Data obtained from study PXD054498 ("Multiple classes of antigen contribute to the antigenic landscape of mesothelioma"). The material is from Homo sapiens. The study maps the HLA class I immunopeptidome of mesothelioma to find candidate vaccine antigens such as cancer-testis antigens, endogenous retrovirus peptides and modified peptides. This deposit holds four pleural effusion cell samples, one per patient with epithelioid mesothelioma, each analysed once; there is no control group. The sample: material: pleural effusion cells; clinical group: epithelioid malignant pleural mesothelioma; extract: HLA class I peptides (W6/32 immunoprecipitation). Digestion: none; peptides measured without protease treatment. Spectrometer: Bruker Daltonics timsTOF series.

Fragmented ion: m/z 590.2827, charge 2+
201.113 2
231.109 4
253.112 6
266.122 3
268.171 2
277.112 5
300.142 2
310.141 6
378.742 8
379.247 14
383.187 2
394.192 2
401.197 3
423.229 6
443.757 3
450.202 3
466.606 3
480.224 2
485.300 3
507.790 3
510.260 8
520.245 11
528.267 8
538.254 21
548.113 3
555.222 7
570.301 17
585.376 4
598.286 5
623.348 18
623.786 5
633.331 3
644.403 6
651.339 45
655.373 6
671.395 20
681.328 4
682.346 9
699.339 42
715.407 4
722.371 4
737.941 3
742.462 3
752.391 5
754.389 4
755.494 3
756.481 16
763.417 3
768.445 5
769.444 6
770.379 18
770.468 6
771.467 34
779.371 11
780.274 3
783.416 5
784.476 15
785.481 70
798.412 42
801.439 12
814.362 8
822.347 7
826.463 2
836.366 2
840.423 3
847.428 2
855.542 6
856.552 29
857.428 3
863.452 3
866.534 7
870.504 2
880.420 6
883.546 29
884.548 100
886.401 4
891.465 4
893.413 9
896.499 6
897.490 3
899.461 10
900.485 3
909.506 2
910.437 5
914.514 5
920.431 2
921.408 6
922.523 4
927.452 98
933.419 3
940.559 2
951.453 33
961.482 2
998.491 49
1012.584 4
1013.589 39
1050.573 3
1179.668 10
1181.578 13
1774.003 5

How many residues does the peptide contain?
It contains 10 residues.

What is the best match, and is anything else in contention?
DIATHLFEAY (confidence 0.99)

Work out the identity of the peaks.
927.452: b8
998.491: b9
651.339: b6
798.412: b7
951.453: y8
538.254: b5
623.348: a6
779.371: y6
520.245: b5-18
899.461: a8
510.260: a5
423.229: internal IATH
880.420: y7
253.112: y2
401.197: b4
633.331: b6-18
933.419: y8-18
383.187: b4-18